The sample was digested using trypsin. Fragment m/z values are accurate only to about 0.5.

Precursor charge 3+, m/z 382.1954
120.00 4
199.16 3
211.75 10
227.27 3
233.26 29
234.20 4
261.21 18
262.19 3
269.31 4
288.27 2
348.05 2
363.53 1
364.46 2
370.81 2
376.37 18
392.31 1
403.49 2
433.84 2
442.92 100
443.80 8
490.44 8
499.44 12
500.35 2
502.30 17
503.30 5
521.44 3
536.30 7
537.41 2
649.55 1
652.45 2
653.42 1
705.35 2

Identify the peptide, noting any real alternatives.
#1 FLTMDDFKK: 99%

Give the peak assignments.
211.75 is y3 2+ +FKK | 269.31 is y4 2+ +D | 652.45 is y5 +D | 442.92 is y7 2+ +TM | 499.44 is y8 2+ +L | 261.21 is b2 +FL | 433.84 is y7-H2O 2+ | 490.44 is y8-H2O 2+ | 705.35 is b6-H2O | 233.26 is a2 | 376.37 is parent-H2O 3+

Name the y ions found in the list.
y3, y4, y5, y7 and y8.